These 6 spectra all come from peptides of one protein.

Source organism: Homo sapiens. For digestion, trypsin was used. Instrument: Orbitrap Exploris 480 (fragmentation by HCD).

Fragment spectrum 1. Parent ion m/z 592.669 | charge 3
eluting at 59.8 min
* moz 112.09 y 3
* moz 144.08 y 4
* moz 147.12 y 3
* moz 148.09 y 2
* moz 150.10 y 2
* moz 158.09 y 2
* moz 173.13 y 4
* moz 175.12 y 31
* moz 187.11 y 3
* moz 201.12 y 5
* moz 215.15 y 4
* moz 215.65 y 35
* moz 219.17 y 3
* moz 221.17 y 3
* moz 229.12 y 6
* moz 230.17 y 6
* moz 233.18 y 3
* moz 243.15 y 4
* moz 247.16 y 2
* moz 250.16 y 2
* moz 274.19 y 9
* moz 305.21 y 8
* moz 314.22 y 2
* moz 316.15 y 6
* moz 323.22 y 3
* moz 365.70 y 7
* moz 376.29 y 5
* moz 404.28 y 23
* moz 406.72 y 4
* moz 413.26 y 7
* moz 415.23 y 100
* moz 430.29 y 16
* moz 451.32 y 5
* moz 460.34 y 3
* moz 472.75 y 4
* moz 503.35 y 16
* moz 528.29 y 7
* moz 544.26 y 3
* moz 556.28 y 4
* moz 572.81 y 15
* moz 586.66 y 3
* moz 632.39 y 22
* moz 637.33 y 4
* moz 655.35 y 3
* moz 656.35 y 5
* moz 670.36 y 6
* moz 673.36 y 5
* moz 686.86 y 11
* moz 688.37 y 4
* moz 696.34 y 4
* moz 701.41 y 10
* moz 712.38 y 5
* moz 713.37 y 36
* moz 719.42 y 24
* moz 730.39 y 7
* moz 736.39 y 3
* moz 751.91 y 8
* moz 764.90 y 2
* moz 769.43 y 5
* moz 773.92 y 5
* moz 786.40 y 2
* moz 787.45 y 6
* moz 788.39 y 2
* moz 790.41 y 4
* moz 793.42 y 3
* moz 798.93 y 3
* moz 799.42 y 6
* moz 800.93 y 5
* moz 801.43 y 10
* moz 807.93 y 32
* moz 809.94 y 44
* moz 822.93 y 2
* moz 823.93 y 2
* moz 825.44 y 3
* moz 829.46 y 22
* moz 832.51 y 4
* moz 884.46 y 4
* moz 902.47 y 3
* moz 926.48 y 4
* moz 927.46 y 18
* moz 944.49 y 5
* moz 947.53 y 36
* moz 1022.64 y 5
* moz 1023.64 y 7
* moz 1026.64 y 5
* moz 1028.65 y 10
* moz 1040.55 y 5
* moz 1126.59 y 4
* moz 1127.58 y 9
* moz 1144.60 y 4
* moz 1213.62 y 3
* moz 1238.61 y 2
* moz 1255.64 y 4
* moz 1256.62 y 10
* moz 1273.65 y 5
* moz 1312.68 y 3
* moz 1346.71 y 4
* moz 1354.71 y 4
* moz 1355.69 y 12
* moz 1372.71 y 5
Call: [TMTpro]-VVESLDVGQDRVR (very high)
Fragment assignments: y1 175.12, y2 274.19, y3 430.29, y3++ 215.65, y6 730.39, y6++ 365.70, y7 829.46, y7++ 415.23, y8 944.49, y8++ 472.75, y10 1144.60, y10++ 572.81, y11 1273.65, y11++ 637.33, y12 1372.71, y12++ 686.86, b1 404.28, b2 503.35, b3 632.39, b4 719.42, b5 832.51, b6 947.53, b10 1346.71, b11++ 751.91, y1-NH3 158.09, y3-NH3 413.26, y4-NH3 528.29, y5-NH3 656.35, y6-H2O 712.38, y6-NH3 713.37, y7-NH3++ 406.72, y8-H2O 926.48, y8-NH3 927.46, y9-NH3 1040.55, y10-H2O 1126.59, y10-NH3 1127.58, y11-H2O 1255.64, y11-NH3 1256.62, y12-H2O 1354.71, y12-NH3 1355.69, b4-H2O 701.41, a1 376.29, prec-H2O+++ 586.66, internal SL-CO 173.13, internal SL 201.12, internal VE 229.12, internal VES 316.15, immonium R-NH3 112.09, cleaved tag 305.21

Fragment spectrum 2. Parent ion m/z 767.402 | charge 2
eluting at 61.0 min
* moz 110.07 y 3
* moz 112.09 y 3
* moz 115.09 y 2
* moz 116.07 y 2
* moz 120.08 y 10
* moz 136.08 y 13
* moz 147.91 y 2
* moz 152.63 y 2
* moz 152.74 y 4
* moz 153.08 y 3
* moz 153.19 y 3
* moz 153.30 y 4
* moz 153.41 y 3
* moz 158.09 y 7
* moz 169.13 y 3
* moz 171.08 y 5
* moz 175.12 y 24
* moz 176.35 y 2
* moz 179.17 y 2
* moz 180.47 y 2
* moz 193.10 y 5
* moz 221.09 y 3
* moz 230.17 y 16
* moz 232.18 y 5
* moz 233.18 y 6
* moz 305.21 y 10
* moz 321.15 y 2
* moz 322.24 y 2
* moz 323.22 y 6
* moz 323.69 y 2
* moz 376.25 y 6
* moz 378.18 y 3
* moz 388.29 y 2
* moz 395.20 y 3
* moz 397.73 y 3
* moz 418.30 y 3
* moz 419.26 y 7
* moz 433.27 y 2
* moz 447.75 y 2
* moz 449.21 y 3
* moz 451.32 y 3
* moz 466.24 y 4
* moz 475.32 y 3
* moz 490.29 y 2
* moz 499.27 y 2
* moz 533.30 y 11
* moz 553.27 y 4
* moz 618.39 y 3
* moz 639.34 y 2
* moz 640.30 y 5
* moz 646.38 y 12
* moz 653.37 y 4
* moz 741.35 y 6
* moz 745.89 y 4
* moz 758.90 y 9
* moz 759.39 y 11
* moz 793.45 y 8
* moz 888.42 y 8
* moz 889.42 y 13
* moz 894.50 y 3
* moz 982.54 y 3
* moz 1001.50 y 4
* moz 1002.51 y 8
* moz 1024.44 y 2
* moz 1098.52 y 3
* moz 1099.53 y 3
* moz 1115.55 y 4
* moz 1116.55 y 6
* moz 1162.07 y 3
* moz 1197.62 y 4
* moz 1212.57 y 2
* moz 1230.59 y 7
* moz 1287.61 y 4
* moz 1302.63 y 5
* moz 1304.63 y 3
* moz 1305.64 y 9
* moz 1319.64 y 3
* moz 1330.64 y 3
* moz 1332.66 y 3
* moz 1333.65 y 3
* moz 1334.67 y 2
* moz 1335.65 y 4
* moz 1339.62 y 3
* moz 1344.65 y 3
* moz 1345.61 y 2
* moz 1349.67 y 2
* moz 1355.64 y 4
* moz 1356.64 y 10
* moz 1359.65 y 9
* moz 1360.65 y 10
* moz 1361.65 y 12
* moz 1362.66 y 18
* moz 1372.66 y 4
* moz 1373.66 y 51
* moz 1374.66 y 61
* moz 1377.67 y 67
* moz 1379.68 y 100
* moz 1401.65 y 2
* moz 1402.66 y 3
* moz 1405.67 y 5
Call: [TMTpro]-NNLFTSSAGYR (very high)
Fragment assignments: y1 175.12, y3 395.20, y4 466.24, y5 553.27, y6 640.30, y7 741.35, y8 888.42, y9 1001.50, y10 1115.55, b1 419.26, b2 533.30, b3 646.38, b4 793.45, b5 894.50, y1-NH3 158.09, y2-NH3 321.15, y3-NH3 378.18, y4-NH3 449.21, y10-NH3 1098.52, a3 618.39, immonium R-NH3 112.09, immonium F 120.08, immonium Y 136.08, cleaved tag 305.21, y10-NH3 13C 1099.53

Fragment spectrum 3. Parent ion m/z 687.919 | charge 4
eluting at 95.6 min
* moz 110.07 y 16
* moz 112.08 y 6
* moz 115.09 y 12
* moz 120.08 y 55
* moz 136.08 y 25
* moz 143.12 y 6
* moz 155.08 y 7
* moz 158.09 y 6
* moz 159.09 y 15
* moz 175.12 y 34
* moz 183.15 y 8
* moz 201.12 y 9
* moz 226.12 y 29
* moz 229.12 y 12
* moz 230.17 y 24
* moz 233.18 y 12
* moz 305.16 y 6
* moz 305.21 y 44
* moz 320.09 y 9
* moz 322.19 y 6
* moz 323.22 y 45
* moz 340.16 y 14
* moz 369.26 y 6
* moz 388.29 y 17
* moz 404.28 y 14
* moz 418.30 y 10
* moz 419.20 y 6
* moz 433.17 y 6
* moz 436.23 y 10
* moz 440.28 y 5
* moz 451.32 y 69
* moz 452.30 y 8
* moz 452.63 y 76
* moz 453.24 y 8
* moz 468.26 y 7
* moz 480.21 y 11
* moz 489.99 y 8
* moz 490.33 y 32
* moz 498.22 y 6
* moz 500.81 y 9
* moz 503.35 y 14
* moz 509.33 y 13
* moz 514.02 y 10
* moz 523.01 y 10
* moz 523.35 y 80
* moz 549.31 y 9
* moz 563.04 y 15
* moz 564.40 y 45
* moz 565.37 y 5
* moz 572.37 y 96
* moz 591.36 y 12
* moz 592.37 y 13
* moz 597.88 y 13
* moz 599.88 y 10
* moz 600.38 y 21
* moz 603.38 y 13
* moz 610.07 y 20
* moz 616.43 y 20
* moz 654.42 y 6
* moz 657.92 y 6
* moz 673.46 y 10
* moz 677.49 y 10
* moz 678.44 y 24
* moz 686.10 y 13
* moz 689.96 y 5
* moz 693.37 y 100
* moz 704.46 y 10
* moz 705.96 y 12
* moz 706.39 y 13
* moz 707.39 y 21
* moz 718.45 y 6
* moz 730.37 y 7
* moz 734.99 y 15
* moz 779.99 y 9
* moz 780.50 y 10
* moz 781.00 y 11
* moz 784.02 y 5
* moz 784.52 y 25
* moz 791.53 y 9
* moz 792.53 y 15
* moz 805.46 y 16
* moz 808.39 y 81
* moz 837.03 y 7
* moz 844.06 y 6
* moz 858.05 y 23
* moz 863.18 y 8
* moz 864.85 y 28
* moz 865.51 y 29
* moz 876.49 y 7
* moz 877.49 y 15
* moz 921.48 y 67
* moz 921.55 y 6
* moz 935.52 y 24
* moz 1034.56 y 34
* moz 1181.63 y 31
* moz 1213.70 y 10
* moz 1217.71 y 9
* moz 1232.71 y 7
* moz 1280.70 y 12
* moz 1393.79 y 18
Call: [TMTpro]-K[TMTpro]K[TMTpro]ADIVFLLDGSINFR (very high)
Fragment assignments: y1 175.12, y2 322.19, y3 436.23, y4 549.31, y6 693.37, y7 808.39, y8 921.48, y9 1034.56, y10 1181.63, y11 1280.70, y12 1393.79, b1++ 369.26, b4++ 678.44, b4+++ 452.63, b5++ 734.99, b5+++ 490.33, b6++ 784.52, b6+++ 523.35, b7++ 858.05, b7+++ 572.37, b8+++ 610.07, b10+++ 686.10, y1-NH3 158.09, y2-NH3 305.16, y3-NH3 419.20, internal SI 201.12, internal DI 229.12, immonium F 120.08, cleaved tag 305.21

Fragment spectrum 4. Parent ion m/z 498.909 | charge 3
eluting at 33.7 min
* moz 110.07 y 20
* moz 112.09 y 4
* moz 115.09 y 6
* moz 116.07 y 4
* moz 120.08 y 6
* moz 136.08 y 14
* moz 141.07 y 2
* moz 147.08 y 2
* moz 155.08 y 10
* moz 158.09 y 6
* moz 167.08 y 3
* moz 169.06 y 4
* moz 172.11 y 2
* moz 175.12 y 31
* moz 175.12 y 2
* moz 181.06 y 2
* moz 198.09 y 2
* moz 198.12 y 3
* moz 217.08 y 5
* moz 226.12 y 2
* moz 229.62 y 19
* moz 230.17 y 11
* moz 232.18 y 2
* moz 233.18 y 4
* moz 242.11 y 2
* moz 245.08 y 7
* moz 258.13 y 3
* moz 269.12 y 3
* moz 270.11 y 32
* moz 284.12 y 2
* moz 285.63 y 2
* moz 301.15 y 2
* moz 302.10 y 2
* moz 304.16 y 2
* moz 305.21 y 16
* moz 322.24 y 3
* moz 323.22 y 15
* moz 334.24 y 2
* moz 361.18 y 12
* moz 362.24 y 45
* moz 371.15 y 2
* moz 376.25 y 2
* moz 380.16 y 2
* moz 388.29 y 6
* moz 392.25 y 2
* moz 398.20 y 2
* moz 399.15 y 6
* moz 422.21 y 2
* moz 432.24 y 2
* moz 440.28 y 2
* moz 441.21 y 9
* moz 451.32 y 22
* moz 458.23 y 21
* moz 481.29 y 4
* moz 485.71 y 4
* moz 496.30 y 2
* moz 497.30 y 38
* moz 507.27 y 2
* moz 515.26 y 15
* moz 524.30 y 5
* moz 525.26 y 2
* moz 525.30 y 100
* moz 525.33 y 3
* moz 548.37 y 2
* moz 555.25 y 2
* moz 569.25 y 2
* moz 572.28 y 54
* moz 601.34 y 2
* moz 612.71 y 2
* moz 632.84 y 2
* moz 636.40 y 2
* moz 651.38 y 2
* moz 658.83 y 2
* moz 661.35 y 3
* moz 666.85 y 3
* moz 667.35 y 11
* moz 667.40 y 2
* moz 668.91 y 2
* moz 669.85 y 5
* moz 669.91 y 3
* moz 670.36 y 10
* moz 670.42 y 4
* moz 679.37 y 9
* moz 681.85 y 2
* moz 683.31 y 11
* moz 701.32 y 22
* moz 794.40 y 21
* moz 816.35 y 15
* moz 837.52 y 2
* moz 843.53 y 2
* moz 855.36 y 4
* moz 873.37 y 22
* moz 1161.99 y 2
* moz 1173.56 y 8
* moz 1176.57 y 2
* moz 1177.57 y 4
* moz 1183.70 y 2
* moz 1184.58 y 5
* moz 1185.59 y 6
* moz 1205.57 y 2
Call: [TMTpro]-GYPGDEGGPGER (very high)
Fragment assignments: y1 175.12, y2 304.16, y3 361.18, y4 458.23, y4++ 229.62, y5 515.26, y5++ 258.13, y6 572.28, y7 701.32, y8 816.35, y9 873.37, y10++ 485.71, b1 362.24, b2 525.30, b4 679.37, b5 794.40, y1-NH3 158.09, y4-NH3 441.21, y6-NH3 555.25, y7-H2O 683.31, y9-H2O 855.36, a1 334.24, a2 497.30, a4 651.38, internal PG 155.08, internal DE-CO 217.08, internal DE 245.08, internal GGPG 269.12, internal PGD 270.11, internal PGE 284.12, internal GDE 302.10, internal PGDE 399.15, immonium R-NH3 112.09, immonium Y 136.08, cleaved tag 305.21

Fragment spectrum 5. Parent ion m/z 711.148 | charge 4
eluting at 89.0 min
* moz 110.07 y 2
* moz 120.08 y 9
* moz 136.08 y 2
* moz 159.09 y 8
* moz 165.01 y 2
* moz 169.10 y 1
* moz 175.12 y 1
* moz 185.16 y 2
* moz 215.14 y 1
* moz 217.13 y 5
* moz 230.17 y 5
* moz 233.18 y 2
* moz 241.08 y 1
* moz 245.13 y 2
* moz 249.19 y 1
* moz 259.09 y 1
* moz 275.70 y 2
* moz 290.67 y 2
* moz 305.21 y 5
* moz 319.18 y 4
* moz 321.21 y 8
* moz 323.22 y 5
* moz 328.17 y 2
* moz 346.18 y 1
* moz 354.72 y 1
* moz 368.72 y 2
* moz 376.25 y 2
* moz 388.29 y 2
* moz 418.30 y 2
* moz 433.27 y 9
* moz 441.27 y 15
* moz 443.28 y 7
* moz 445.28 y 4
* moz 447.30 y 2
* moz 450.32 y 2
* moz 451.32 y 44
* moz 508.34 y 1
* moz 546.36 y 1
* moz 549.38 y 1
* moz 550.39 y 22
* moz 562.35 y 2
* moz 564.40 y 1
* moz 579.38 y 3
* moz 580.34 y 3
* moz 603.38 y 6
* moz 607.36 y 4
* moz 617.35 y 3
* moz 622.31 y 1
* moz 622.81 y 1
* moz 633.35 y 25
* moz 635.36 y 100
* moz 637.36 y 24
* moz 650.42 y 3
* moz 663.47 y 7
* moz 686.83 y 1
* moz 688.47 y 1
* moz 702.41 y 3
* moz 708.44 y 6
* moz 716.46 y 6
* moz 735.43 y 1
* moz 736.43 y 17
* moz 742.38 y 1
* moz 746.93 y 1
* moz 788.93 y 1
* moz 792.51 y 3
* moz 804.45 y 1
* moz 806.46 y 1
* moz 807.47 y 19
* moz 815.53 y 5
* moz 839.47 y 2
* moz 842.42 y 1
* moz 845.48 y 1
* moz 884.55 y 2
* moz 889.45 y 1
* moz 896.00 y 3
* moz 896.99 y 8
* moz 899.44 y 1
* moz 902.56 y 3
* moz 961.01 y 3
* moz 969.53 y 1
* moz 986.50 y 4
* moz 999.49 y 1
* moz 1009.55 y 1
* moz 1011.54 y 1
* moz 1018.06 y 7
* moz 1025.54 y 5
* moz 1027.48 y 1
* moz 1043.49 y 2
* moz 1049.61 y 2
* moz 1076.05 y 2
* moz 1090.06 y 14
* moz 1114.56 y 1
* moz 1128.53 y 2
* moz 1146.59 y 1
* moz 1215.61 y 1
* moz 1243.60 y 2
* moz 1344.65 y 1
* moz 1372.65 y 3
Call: [TMTpro]-QFGVAPFTIARNADQEELVK[TMTpro] (very high)
Fragment assignments: y1 451.32, y2 550.39, y2++ 275.70, y3 663.47, y4 792.51, y6 1049.61, y11++ 788.93, y12++ 845.48, y13++ 896.00, y14++ 969.53, y15++ 1018.06, b1 433.27, b2 580.34, b3 637.36, b4 736.43, b5 807.47, b11++ 746.93, b13++ 839.47, b14++ 896.99, b15++ 961.01, b16++ 1025.54, b17++ 1090.06, b18++ 1146.59, y15-NH3++ 1009.55, a4 708.44, internal PFT-H2O 328.17, internal PFT 346.18, immonium F 120.08, cleaved tag 305.21

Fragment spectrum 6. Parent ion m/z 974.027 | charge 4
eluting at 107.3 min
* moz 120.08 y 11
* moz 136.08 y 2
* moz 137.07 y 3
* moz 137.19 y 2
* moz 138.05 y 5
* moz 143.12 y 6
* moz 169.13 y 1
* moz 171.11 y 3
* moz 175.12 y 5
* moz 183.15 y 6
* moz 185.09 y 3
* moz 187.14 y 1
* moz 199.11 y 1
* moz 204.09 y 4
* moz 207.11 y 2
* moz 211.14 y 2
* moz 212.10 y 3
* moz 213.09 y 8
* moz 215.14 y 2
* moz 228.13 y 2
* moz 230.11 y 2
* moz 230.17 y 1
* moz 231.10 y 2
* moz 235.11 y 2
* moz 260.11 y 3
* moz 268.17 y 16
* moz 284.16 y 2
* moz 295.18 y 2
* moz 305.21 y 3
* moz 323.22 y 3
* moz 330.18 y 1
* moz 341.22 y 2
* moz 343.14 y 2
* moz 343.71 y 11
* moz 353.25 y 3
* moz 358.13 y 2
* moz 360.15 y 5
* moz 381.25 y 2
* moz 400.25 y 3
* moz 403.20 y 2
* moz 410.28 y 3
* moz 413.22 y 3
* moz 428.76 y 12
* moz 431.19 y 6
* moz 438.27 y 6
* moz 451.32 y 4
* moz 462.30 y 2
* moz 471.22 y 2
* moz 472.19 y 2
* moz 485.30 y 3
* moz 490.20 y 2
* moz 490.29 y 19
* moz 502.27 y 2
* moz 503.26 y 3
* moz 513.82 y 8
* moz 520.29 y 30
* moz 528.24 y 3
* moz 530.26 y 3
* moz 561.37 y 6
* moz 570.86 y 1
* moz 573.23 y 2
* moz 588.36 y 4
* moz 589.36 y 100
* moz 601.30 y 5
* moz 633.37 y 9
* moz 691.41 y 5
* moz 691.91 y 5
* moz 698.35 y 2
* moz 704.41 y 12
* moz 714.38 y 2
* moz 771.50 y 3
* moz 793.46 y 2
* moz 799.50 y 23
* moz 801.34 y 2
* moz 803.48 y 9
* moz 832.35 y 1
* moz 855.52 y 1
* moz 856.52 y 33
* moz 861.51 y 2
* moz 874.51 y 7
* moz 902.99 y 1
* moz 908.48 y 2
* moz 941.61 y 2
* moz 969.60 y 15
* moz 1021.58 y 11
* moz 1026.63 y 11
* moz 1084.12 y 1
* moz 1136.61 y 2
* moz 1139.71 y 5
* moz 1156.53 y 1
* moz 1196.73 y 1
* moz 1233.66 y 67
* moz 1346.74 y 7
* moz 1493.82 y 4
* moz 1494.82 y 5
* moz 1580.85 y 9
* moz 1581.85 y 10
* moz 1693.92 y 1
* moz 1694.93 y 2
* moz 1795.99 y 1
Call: [TMTpro]-GGAVPIGIGIGNADITEMQTISFIPDFAVAIPTFR (very high)
Fragment assignments: y1 175.12, y4 520.29, y5 633.37, y6 704.41, y7 803.48, y8 874.51, y9 1021.58, y10 1136.61, y11 1233.66, y12 1346.74, y13 1493.82, y14 1580.85, y15 1693.92, b3 490.29, b4 589.36, b6 799.50, b7 856.52, b8 969.60, b9 1026.63, b10 1139.71, b11 1196.73, y4-NH3 503.26, a3 462.30, a4 561.37, a6 771.50, a8 941.61, internal AV-CO 143.12, internal AV 171.11, internal PI-CO 183.15, internal PD-CO 185.09, internal IT-CO 187.14, internal PT 199.11, internal SF-CO 207.11, internal PI 211.14, internal QT-H2O 212.10, internal PD 213.09, internal IT 215.14, internal GAV 228.13, internal QT 230.11, internal TE 231.10, internal SF 235.11, internal MQ 260.11, internal AVP 268.17, internal IGIG 341.22, internal GNAD 358.13, internal PDF 360.15, internal AVPI 381.25, internal PDFA 431.19, internal PIGIG 438.27, internal TEMQ 490.20, internal PDFAV 530.26, internal PDFAVA 601.30, immonium F 120.08, cleaved tag 305.21, y13 13C 1494.82, y14 13C 1581.85, y15 13C 1694.93

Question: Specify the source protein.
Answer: Collagen alpha-3(VI) chain (COL6A3, P12111).